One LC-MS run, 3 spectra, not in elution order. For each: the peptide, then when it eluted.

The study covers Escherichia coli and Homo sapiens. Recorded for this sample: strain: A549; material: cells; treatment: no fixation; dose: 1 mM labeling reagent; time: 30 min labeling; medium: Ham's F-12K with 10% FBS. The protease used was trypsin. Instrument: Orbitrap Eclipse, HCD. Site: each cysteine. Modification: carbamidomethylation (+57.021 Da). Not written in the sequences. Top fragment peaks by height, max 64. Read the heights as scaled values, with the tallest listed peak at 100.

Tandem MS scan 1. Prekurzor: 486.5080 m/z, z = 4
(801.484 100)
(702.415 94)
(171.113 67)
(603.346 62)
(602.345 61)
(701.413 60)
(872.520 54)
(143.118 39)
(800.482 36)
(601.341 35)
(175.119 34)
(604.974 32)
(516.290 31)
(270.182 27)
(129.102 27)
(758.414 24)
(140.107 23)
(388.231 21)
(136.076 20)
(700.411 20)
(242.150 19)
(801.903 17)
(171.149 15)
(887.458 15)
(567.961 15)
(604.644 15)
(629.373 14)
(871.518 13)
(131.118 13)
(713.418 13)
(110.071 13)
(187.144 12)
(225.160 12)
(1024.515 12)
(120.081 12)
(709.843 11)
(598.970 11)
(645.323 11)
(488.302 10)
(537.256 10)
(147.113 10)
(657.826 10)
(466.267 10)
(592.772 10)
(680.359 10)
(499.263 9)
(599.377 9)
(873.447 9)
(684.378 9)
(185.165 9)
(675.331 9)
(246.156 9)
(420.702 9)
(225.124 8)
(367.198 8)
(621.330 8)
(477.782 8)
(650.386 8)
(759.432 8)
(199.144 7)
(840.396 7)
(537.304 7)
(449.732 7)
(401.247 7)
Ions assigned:
175.119 y(1)
388.231 y(3)
516.290 y(4)
629.373 y(5)
758.414 y(6)
887.458 y(7)
1024.515 y(8)
645.323 y(10)++
709.843 y(11)++
801.903 y(12)++
567.961 y(13)+++
242.150 b(2)
657.826 b(10)++
499.263 y(4)-NH3
225.124 b(2)-NH3
110.071 immonium H
Possible identities: {"LQVK[Propionyl]EHQHEEIQNVR": "90%"}
Elution time: 44.5 minutes

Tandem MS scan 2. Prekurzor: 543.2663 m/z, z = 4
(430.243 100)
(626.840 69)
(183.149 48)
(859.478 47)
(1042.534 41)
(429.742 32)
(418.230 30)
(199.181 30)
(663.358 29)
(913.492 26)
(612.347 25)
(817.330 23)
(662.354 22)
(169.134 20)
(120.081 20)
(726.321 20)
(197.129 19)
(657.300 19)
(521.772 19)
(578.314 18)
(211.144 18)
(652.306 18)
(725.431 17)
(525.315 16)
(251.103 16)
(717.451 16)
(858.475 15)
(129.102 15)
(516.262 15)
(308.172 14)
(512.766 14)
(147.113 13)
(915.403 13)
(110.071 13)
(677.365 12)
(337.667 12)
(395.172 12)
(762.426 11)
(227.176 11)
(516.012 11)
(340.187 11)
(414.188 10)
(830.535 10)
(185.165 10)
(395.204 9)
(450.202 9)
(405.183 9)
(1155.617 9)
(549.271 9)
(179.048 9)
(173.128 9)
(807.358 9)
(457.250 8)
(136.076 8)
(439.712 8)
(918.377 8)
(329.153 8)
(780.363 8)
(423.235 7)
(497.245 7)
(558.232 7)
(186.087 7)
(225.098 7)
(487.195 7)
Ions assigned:
147.113 y(1)
525.315 y(4)
612.347 y(5)
725.431 y(6)
913.492 y(8)
457.250 y(8)++
1042.534 y(9)
521.772 y(9)++
1155.617 y(10)
578.314 y(10)++
626.840 y(11)++
418.230 y(11)+++
677.365 y(12)++
308.172 b(3)
395.204 b(4)
657.300 b(6)
329.153 b(6)++
817.330 b(7)
918.377 b(8)
129.102 y(1)-H2O
512.766 y(9)-H2O++
340.187 internal PIE
487.195 internal HSFN[Deamidated]
110.071 immonium H
120.081 immonium F
Possible identities: {"VAHSFN[Deamidated]CTPIEGMLSHQLK": "98%"}
Elution time: 106.4 minutes

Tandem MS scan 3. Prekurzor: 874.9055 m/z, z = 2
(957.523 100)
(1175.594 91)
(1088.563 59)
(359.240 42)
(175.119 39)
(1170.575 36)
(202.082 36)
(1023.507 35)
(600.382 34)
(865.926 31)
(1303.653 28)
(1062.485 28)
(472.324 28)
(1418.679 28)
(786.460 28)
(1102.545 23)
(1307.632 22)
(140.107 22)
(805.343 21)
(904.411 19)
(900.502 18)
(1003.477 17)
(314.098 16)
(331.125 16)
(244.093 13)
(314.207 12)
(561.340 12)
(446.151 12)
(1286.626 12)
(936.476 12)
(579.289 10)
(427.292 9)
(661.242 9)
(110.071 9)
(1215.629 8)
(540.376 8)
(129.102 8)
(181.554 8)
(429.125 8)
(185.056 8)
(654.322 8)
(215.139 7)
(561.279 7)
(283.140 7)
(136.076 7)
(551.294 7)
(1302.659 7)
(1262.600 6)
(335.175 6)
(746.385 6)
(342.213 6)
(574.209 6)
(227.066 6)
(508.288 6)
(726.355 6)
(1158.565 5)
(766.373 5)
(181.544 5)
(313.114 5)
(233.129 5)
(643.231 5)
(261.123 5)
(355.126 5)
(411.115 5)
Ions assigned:
175.119 y(1)
359.240 y(2)
472.324 y(3)
600.382 y(4)
786.460 y(5)
900.502 y(6)
957.523 y(7)
1088.563 y(8)
1175.594 y(9)
1303.653 y(10)
1418.679 y(11)
202.082 b(2)
331.125 b(3)
446.151 b(4)
574.209 b(5)
661.242 b(6)
342.213 y(2)-NH3
1158.565 y(9)-NH3
1286.626 y(10)-NH3
185.056 b(2)-NH3
313.114 b(3)-H2O
314.098 b(3)-NH3
429.125 b(4)-NH3
643.231 b(6)-H2O
244.093 internal NE
Possible identities: {"SNEDQSMGNWQIK[Propionyl]R": "90%"}
Elution time: 92.4 minutes